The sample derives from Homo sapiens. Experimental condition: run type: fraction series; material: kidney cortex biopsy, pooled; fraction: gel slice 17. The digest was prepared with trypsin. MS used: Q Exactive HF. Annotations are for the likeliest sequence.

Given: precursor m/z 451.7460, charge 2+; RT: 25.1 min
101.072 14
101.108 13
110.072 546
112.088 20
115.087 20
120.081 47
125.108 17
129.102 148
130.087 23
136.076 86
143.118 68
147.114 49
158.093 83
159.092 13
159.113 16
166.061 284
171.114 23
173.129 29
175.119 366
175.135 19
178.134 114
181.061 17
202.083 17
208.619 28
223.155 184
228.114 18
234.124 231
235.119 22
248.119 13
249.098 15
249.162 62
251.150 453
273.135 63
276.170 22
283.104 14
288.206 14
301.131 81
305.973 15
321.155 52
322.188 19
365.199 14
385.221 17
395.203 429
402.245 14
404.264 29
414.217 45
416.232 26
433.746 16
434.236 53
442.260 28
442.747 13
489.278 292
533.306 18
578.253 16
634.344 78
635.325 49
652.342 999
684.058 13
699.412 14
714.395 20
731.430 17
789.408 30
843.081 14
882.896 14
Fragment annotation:
175.119 → y1
288.206 → y2
402.245 → y3
489.278 → y4
652.342 → y5
789.408 → y6
395.203 → y6^2
251.150 → b2
414.217 → b3
158.093 → y1-NH3
385.221 → y3-NH3
223.155 → a2
202.083 → internal-SN
273.135 → internal-HY-CO
301.131 → internal-HY
110.072 → imm(H)
112.088 → imm(R-NH3)
136.076 → imm(Y)
Shortlist:
1) LHYSNIR | 0.99
Molecular formula: C40H63N13O11
Calculated mass: 901.4770 Da
Explained intensity: 67%
Protein's organism: Homo sapiens
Order not fixed by the main ion series: none